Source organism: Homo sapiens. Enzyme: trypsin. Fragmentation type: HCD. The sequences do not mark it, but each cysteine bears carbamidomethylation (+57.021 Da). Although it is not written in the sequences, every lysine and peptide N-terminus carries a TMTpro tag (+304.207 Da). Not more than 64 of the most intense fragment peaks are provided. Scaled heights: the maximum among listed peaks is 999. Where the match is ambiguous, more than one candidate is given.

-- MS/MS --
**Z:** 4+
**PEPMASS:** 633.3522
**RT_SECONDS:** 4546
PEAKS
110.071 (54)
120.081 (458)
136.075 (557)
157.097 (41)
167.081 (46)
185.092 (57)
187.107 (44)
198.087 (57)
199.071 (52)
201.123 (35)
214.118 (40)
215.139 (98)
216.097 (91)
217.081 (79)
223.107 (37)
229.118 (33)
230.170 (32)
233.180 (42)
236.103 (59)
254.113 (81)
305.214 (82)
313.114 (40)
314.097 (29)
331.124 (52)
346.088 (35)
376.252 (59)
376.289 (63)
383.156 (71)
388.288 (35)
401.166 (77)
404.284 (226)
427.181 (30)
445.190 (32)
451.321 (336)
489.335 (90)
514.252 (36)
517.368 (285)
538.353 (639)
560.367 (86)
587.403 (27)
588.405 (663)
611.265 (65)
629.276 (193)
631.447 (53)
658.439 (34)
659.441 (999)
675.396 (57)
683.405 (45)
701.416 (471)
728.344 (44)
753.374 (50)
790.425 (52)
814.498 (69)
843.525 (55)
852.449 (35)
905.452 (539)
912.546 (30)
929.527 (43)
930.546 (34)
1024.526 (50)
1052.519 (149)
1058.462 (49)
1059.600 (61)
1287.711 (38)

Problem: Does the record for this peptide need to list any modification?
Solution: The answer is no.

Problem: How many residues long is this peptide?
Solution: Number of residues: 18.

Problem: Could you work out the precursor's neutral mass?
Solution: That works out to 2529.380 Da: (m/z − 1.00728) × 4.

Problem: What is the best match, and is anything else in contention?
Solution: VLAAPSSELDVNTDIYSK
Posterior probability: 0.99

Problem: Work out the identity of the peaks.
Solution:
- 451.32: y1 +K
- 538.35: y2 +S
- 701.42: y3 +Y
- 814.50: y4 +I
- 929.53: y5 +D
- 404.28: b1 +V
- 517.37: b2 +L
- 588.41: b3 +A
- 659.44: b4 +A
- 843.53: b6 +PS
- 1059.60: b8 +SE
- 1287.71: b10 +LD
- 683.41: y3-H2O
- 912.55: b7-H2O
- 376.29: a1
- 631.45: a4
- 157.10: internal-PS-CO
- 167.08: internal-PS-H2O
- 185.09: internal-PS
- 198.09: internal-NT-H2O
- 199.07: internal-SE-H2O
- 201.12: internal-LD-CO
- 214.12: internal-VN
- 216.10: internal-NT
- 217.08: internal-SE
- 229.12: internal-LD
- 313.11: internal-NTD-H2O
- 331.12: internal-NTD
- 401.17: internal-PSSE
- 445.19: internal-SELD
- 514.25: internal-PSSEL
- 629.28: internal-PSSELD
- 136.08: imm(Y)
- 305.21: intact tag

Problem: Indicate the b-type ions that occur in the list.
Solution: b1, b2, b3, b4, b6, b8 and b10.

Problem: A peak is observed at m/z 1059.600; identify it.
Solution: The ion b8 accounts for m/z 1059.600: the first 8 residues (VLAAPSSE), charge 1+.